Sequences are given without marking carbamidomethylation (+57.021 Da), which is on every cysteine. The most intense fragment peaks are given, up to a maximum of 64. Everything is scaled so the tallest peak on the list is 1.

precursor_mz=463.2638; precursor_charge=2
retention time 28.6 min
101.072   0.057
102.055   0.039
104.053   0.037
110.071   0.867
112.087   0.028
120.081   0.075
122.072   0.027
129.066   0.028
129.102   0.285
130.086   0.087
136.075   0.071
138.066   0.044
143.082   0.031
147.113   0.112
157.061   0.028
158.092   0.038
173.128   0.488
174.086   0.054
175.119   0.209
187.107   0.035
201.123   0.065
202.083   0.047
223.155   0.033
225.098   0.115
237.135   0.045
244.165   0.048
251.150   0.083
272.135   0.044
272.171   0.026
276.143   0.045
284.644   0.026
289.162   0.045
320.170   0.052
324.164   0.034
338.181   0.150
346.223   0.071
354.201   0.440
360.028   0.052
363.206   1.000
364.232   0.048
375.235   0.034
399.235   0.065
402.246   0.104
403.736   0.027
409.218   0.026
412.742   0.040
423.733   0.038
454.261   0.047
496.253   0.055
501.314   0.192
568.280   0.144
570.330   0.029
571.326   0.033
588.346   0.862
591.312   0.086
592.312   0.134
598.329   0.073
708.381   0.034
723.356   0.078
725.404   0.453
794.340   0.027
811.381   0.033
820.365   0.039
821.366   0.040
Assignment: TVHSVINR
Estimated confidence: medium
Runners-up: TVHSVLNR (very low)
Peak identities, taking the likeliest candidate: 110.07 is imm. H, 112.09 is imm. R-NH3, 158.09 is y1-NH3, 173.13 is a2, 175.12 is y1, 187.11 is int. SV, 201.12 is b2, 225.10 is int. HS, 237.14 is int. VH, 272.14 is y2-NH3, 289.16 is y2, 320.17 is b3-H2O, 324.16 is int. VHS, 338.18 is b3, 354.20 is y6-H2O 2+, 363.21 is y6 2+, 402.25 is y3, 403.74 is y7-H2O 2+, 412.74 is y7 2+, 454.26 is precursor-H2O 2+, 501.31 is y4, 570.33 is y5-H2O, 588.35 is y5, 708.38 is y6-NH3, 725.40 is y6

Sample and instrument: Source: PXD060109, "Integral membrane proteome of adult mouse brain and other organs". Source species: Mus musculus. enzyme=trypsin.